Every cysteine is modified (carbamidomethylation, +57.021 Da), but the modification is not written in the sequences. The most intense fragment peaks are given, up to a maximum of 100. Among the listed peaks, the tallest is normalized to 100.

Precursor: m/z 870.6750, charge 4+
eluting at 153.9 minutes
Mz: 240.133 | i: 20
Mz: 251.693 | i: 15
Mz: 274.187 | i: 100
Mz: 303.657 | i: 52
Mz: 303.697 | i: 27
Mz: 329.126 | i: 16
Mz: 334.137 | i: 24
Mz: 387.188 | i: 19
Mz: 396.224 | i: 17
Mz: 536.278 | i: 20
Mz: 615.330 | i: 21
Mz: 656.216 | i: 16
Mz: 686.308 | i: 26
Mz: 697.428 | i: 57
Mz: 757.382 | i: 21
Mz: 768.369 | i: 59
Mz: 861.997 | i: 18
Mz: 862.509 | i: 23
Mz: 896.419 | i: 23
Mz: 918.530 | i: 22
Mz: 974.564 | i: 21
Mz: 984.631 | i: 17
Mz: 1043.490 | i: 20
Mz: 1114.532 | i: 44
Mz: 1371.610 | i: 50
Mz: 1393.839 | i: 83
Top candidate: NVISLWDYEAFEKTEGLLPCAFQTMFDVR (probable)
Modified residues: only the fixed ones; Molecular formula: C159H235N37O47S2; Precursor error: +3.8 ppm; From protein: Thymidylate synthase (thyA, A0AAX1K4W2); Residues: 135-163; Taxon: Streptococcus mutans; Observed mass: 3478.671 Da
Ion assignments:
m/z 274.187: y2
m/z 768.369: y6
m/z 1371.610: y11
m/z 1114.532: y9
m/z 686.308: y11 2+
m/z 896.419: y7
m/z 1043.490: y8
m/z 536.278: y4
m/z 396.224: b4-H2O
m/z 329.126: int(PCA)

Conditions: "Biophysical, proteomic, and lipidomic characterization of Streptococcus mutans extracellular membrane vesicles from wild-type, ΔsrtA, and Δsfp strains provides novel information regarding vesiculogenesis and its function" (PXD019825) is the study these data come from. The biological source of the sample is Streptococcus mutans serotype C. Sample details: material: cytoplasmic membrane; medium: Terleckyj defined medium; genotype: wild type. The digest was prepared with trypsin. Mass spectrometer: Q Exactive HF.